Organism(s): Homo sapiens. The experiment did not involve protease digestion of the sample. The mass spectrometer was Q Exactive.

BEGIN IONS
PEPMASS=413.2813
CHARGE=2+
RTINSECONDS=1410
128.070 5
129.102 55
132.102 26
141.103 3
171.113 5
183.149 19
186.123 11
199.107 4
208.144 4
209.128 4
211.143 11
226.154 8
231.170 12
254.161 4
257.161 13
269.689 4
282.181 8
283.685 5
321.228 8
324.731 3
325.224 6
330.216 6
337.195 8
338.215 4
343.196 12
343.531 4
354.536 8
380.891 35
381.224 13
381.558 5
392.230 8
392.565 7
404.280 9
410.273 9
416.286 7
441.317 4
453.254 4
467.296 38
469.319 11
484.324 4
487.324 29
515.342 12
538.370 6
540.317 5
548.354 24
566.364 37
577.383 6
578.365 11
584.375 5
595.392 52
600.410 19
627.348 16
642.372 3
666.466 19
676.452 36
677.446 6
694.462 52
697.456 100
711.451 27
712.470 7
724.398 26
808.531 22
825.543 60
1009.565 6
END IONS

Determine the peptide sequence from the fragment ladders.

The neutral mass is 824.548 Da for the 2+ precursor at m/z 413.2813.

We read the y series from the C-terminus, starting from water plus a proton (19.018):
y1 132.102: +113.084 = L/I
y2 231.170: +99.068 = V
y4 416.286: +185.116 = a gap that fits G + K (order open)
y5 487.324: +71.038 = A
y6 600.410: +113.086 = L/I
y7 697.456: +97.046 = P
MH+ - last y ion: 128.10 = K

From the N-terminus, the b series, with one proton (1.007) as its origin:
b2 226.154: +225.147 = a gap that fits K + P (order open)
b4 410.273: +184.119 = a gap that fits A + L/I (order open)
b5 467.296: +57.023 = G
b6 595.392: +128.096 = K
b7 694.462: +99.070 = V
(MH+ - H2O) less the final b ion: 113.08 = L/I

The peptide KPIAGKVI is the match, with a theoretical mass of 824.548 Da. The steps do not tell L from I, so the letters chosen there are not shown by the ladders.

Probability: 0.98
Annotation:
y1: 132.10
internal-PI-CO: 183.15
internal-GK: 186.12
b2-H2O: 208.14
b2-NH3: 209.13
internal-PI: 211.14
b2: 226.15
y2: 231.17
internal-AGK: 257.16
internal-PIA: 282.18
b3-H2O: 321.23
precursor-H2O(2+): 404.28
b4: 410.27
y4: 416.29
b5: 467.30
y5: 487.32
internal-PIAGKV: 566.36
b6-H2O: 577.38
b6-NH3: 578.37
b6: 595.39
y6: 600.41
a7: 666.47
b7-H2O: 676.45
b7: 694.46
y7: 697.46